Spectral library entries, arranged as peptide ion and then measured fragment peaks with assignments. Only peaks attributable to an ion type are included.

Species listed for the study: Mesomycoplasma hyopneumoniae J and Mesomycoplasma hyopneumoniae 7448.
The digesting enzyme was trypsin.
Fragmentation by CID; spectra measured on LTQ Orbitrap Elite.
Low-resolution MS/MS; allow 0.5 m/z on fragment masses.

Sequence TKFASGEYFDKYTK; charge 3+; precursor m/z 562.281
539.42	3	y4
619.20	9	y10++
654.68	20	y11++ or y5
728.44	100	y12++
Reliability: 99%